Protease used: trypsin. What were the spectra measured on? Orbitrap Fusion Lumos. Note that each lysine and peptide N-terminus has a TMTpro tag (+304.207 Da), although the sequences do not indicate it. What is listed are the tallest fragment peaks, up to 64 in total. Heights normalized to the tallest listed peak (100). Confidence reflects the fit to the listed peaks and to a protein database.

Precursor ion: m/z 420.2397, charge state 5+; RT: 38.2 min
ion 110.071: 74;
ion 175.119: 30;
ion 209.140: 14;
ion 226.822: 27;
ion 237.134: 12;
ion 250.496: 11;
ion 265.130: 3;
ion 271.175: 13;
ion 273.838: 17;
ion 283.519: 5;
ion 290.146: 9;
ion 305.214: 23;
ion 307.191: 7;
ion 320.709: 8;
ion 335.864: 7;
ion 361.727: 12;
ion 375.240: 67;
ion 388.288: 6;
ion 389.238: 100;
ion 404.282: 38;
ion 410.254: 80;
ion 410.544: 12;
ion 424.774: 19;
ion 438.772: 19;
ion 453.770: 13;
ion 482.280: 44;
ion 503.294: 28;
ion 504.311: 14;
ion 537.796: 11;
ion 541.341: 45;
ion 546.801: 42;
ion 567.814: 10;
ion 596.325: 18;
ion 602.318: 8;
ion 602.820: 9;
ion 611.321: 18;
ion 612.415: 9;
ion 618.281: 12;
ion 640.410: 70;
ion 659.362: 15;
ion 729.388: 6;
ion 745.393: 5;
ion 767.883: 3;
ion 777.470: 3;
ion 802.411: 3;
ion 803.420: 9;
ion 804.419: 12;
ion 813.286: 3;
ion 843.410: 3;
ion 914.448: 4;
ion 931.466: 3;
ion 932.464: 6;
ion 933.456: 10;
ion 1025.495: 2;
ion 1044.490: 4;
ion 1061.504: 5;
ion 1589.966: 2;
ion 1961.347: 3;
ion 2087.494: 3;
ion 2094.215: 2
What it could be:
- VHVHVEEGSPKDR (prob. 0.99)
Mods: only the fixed ones
Molecular formula: C79[13C]14H151N23[15N]4O27
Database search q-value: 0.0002
Residues the ladder does not order: none
Fragment matches: Imm-H = 110.071; y(1) = 175.119; int. HV-CO = 209.140; int. HV = 237.134; b(2) 2+ = 271.175; y(4) 3+ = 273.838; y(2) = 290.146; intact tag = 305.214; b(3) 2+ = 320.709; b(6) 3+ = 335.864; y(3) 2+ = 361.727; b(4) 2+ = 389.238; b(1) = 404.282; y(4) 2+ = 410.254; b(5) 2+ = 438.772; y(5) 2+ = 453.770; y(6) 2+ = 482.280; b(6) 2+ = 503.294; y(7)-H2O 2+ = 537.796; b(2) = 541.341; y(7) 2+ = 546.801; b(7) 2+ = 567.814; b(8) 2+ = 596.325; y(8)-H2O 2+ = 602.318; y(8)-H2O 2+ iso1 = 602.820; y(8) 2+ = 611.321; a(3) = 612.415; b(3) = 640.410; y(10) 2+ = 729.388; b(4) = 777.470